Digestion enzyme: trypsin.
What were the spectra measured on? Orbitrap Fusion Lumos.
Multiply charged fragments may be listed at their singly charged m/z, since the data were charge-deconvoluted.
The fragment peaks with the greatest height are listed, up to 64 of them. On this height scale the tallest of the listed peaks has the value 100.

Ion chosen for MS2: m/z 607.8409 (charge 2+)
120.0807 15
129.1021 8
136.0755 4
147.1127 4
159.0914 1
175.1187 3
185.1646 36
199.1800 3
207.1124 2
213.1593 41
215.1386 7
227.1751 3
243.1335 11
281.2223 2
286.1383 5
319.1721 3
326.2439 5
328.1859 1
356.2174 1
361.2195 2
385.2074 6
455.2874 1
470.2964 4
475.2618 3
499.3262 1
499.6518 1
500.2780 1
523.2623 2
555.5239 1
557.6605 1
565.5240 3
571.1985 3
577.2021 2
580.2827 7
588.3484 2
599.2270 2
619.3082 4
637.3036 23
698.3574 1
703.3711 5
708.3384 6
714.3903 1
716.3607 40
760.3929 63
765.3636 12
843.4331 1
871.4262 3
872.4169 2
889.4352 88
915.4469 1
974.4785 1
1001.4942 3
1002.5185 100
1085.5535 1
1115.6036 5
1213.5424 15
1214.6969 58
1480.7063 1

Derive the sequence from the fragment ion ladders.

A neutral mass of 1213.667 Da follows from the precursor at m/z 607.8409 with charge 2+.

From a start of water plus a proton (19.018), the y ions read from the C-terminal end:
y1 175.1187: +156.1009 = R
y3 361.2195: +186.1008 = a gap (could be S + V, in either order)
y4 475.2618: +114.0423 = N
y5 588.3484: +113.0866 = L/I
y6 703.3711: +115.0227 = perhaps D
y7 760.3929: +57.0218 = G
y8 889.4352: +129.0423 = E
y9 1002.5185: +113.0833 = L/I
y10 1115.6036: +113.0851 = L/I
MH+ exceeds the last y ion by 99.07, corresponding to V

Starting from a proton (1.007), the b series reads from the N-terminus:
b2 213.1593: +212.1520 = a gap (could be L/I + V, in either order)
b3 326.2439: +113.0846 = L/I
b4 455.2874: +129.0435 = E

These steps get as far as VLLEG{115.0227}LN{186.1008}R, leaving the gaps open. Each L may be isoleucine.

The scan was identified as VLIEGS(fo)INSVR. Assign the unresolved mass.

Gap 115.0227 -> S(fo) (115.027)
Gap 186.1008 -> SV (186.100)
Whole peptide: calculated 1213.667 Da, measured 1213.667.

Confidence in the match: good, 90%
Peak annotations: 1002.5185 = y9, 889.4352 = y8, 760.3929 = y7, 213.1593 = b2, 185.1646 = a2, 243.1335 = IE internal, 215.1386 = IE-CO internal, 703.3711 = y6, 1115.6036 = y10, 326.2439 = b3, 286.1383 = GS(fo)I internal, 475.2618 = y4, 175.1187 = y1, 199.1800 = LI-CO internal, 227.1751 = LI internal, 871.4262 = y8-H2O, 361.2195 = y3, 588.3484 = y5, 872.4169 = y8-NH3, 455.2874 = b4, 356.2174 = LIE internal